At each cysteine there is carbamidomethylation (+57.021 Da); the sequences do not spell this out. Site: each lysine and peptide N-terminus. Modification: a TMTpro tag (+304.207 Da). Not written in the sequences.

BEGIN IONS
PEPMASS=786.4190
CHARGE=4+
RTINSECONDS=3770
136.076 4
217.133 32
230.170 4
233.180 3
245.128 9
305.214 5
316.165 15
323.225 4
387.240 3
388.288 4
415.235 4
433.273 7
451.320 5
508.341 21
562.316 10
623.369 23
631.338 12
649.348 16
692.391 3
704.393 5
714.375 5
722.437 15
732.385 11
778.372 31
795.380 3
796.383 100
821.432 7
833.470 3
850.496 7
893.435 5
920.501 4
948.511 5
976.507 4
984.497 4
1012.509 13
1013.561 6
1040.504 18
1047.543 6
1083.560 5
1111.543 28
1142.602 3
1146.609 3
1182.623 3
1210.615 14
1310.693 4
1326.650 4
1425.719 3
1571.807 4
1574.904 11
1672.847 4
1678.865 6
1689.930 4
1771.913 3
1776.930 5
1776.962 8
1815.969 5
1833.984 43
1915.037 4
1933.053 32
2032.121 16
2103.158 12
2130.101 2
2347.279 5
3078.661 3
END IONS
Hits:
#1 QESM[Oxidation]PFAVVGSDKEYQVN[Deamidated]GK 99%
Formula: C120[13C]21H223N27[15N]6O44S; Calculated mass: 3141.6474 Da; Precursor mass error: -0.2 ppm; Explained intensity: 86%; Order not shown by the fragments: none
Matched peaks:
- 136.076: immonium Y
- 217.133: PF-CO internal
- 245.128: PF internal
- 305.214: whole tag
- 316.165: PFA internal
- 415.235: PFAV internal
- 433.273: b1
- 451.320: y1
- 508.341: y2
- 562.316: b2
- 623.369: y3
- 631.338: b3-H2O
- 649.348: b3
- 692.391: GSDK internal
- 722.437: y4
- 732.385: b4-CH4SO
- 778.372: b4-H2O
- 796.383: b4
- 833.470: y5-NH3
- 850.496: y5
- 893.435: b5
- 976.507: b6-CH4SO
- 1012.509: a6
- 1013.561: y6
- 1040.504: b6
- 1047.543: b7-CH4SO
- 1111.543: b7
- 1142.602: y7
- 1146.609: b8-CH4SO
- 1210.615: b8
- 1574.904: y8
- 1689.930: y9
- 1776.962: y10
- 1815.969: y11-H2O
- 1833.984: y11
- 1915.037: y12-H2O
- 1933.053: y12
- 2032.121: y13
- 2103.158: y14
- 2130.101: b14
- 2347.279: y16

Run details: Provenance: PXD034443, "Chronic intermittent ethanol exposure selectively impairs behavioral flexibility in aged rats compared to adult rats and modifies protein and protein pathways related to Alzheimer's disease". The sample under study is from Rattus norvegicus. Sample details: material: hippocampus; time: young adult (8 weeks old at start); tmt mix: ethanol gavage and water gavage rats; fraction: 23. Protease: trypsin. Mass spectrometer: Q Exactive HF.